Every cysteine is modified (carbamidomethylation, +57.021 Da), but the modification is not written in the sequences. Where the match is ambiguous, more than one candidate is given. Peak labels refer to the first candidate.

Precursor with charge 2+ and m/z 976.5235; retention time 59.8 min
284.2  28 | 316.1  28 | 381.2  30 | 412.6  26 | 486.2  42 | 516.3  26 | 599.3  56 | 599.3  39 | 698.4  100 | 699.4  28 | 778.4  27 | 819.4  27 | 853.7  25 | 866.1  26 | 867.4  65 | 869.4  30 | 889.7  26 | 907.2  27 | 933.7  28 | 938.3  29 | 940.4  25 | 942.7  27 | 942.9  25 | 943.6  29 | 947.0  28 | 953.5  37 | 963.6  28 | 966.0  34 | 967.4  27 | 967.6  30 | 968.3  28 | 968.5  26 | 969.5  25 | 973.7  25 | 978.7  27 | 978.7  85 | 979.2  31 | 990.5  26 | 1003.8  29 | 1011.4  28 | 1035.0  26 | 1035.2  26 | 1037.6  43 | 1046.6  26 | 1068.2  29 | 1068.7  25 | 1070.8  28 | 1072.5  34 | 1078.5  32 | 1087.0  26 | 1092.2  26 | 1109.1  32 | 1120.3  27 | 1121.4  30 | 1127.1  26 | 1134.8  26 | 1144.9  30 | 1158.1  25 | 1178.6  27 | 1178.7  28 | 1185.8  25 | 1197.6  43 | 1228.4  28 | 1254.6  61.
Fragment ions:
| m/z | ion |
|---|---|
| 698.4 | b7 |
| 867.4 | y7 |
| 1254.6 | y11 |
| 599.3 | b6 |
| 1037.6 | y9 |
| 1197.6 | y10 |
| 486.2 | b5 |
| 381.2 | y3 |
| 967.6 | p-H2O++ |
| 316.1 | b3 |
| 699.4 | b7 isotope |
Putative peptide: LAMLGIVGCVAPELFFSK (0.99)
Precursor mass error: +0.7 ppm
Share of listed intensity explained: 25%
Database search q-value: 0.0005

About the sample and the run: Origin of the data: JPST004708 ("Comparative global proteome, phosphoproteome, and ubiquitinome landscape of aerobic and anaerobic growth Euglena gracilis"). Sample source (organism): Euglena gracilis. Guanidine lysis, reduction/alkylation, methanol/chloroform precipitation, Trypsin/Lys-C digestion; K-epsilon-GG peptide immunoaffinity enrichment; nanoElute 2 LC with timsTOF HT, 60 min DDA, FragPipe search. Protein cleavage by trypsin. Fragment m/z values are accurate only to about 0.5.